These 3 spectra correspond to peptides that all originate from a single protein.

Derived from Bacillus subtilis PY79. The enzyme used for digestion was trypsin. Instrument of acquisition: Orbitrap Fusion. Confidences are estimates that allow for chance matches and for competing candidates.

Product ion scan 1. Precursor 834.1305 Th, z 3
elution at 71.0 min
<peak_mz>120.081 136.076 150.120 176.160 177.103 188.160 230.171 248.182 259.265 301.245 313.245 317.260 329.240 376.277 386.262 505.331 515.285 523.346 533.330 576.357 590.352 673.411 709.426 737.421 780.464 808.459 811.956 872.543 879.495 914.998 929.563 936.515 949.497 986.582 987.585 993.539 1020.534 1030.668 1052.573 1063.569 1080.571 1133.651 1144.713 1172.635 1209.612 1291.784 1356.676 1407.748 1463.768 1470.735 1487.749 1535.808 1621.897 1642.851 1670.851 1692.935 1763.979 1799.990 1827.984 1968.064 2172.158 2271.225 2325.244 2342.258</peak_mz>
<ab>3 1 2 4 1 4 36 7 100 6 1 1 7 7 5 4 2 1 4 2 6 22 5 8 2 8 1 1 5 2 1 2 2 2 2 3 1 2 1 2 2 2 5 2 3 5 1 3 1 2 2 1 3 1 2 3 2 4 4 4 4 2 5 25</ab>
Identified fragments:
mz,ion
376.277,y1
576.357,y3
673.411,y4
1030.668,y5
1144.713,y7
1291.784,y8
1621.897,y12
1692.935,y13
1763.979,y14
1968.064,y16
2172.158,y18
329.240,b1
386.262,b2
533.330,b3
590.352,b4
737.421,b5
808.459,b6
879.495,b7
936.515,b8
993.539,b9
1080.571,b10
1209.612,b11
1356.676,b12
1470.735,b14
1827.984,b15
301.245,a1
505.331,a3
709.426,a5
780.464,a6
1052.573,a10
1799.990,a15
120.081,immonium F
230.171,tag ion
Match: (tmt)-VGFGFAAGGSEFGGK(tmt)PAEK(tmt) 0.99

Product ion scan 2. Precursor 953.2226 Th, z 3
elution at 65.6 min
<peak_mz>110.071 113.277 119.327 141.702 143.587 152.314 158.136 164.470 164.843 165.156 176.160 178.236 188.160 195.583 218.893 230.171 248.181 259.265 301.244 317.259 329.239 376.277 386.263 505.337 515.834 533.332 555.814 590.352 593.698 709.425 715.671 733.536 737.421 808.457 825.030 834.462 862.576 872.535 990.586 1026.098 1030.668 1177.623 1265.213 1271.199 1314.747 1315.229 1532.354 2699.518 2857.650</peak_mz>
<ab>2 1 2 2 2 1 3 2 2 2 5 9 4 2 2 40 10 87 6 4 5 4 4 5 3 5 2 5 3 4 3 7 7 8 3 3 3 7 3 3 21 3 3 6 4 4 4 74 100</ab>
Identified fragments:
mz,ion
376.277,y1
733.536,y2
862.576,y3
1030.668,y5
515.834,y5²⁺
825.030,y9²⁺
1265.213,y19²⁺
329.239,b1
386.263,b2
533.332,b3
590.352,b4
737.421,b5
808.457,b6
301.244,a1
505.337,a3
709.425,a5
2857.650,precursor
230.171,tag ion
Match: (tmt)-VGFGFAAGGSEFGGK(tmt)PAEK(tmt)K(tmt) 0.90

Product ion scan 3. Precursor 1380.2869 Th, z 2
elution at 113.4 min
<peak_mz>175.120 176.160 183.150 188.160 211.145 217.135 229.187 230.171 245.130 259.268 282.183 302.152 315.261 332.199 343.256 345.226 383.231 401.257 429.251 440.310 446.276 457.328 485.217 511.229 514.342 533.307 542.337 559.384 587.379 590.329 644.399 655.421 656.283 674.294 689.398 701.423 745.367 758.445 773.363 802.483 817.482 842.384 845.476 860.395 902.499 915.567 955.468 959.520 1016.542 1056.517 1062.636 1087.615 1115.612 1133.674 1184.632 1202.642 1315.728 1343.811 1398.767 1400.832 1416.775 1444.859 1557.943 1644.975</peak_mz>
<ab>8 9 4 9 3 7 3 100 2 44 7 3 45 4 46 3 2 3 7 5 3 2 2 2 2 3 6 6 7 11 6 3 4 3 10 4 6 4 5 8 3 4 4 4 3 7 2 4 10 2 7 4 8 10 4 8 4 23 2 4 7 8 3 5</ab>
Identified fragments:
mz,ion
175.120,y1
345.226,y3
446.276,y4
533.307,y5
590.329,y6
689.398,y7
802.483,y8
915.567,y9
1062.636,y10
1133.674,y11
1343.811,y13
1444.859,y14
1557.943,y15
1644.975,y16
343.256,b1
440.310,b2
587.379,b3
644.399,b4
701.423,b5
758.445,b6
845.476,b7
902.499,b8
959.520,b9
1016.542,b10
1115.612,b11
1202.642,b12
1315.728,b13
1416.775,b14
429.251,y4-NH3
1184.632,b12-H2O
1398.767,b14-H2O
315.261,a1
559.384,a3
817.482,a7
1087.615,a11
183.150,internal PI-CO
211.145,internal PI
217.135,internal PF-CO
245.130,internal PF
282.183,internal PIA
302.152,internal PFG
332.199,internal IAF
383.231,internal TPIA
542.337,internal PIAFL
655.421,internal PIAFLI
230.171,tag ion
Match: (tmt)-LPFGGGSGGGVSITPIAFLIVGSTGIR 0.99

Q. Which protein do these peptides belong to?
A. Uncharacterized spore protein YtfJ (ytfJ, O34806).

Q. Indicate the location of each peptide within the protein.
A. VGFGFAAGGSEFGGKPAEK (45-63), VGFGFAAGGSEFGGKPAEKK (45-64), LPFGGGSGGGVSITPIAFLIVGSTGIR (75-101).

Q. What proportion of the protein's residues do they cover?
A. Covered residues: 47/151 (31%).